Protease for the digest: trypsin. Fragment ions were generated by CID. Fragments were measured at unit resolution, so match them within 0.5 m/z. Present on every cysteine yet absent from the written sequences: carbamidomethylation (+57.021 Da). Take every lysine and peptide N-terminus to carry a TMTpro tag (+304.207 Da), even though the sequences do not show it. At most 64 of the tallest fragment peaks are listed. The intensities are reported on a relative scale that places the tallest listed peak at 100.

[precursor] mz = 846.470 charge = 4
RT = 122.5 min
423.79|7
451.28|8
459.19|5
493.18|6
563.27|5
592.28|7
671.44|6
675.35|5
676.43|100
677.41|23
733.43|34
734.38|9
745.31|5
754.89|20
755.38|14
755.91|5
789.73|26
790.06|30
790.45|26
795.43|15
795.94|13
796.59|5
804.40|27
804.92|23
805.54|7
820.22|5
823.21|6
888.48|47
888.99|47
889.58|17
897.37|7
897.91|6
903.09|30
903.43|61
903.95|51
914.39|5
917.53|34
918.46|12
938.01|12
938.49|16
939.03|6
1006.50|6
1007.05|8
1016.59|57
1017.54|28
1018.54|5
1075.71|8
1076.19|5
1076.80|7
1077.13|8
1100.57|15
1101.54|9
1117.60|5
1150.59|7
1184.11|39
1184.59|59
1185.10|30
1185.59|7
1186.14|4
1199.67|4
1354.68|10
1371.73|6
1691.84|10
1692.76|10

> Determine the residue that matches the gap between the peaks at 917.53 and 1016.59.
A gap of 99.06 fits valine (V), residue mass 99.07.

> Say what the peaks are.
676.43 → y3 or b3
903.43 → y21+++ or b21+++
1184.59 → y17++
1016.59 → b7
888.48 → y12++
733.43 → b4
917.53 → b6
790.06 → y17+++
1017.54 → b7 M+1
804.40 → b12++
754.89 → b11++
938.49 → y13++
795.43 → y11++ or b12-H2O++
918.46 → b6 M+1
734.38 → b4 M+1
451.28 → y1
1007.05 → y14++
423.79 → b5++
1150.59 → y7
1371.73 → b10
671.44 → y14+++
1117.60 → b17++
563.27 → b2

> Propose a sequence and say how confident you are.
EELGLAVPEEHVWGLLRPVYDPQK (prob. 99%)

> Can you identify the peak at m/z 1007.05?
Peak m/z 1007.05 -> y14++: the last 14 residues (HVWGLLRPVYDPQK), charge 2+.

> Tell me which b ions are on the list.
b2, b4, b5, b6, b7, b10, b11, b12 and b17.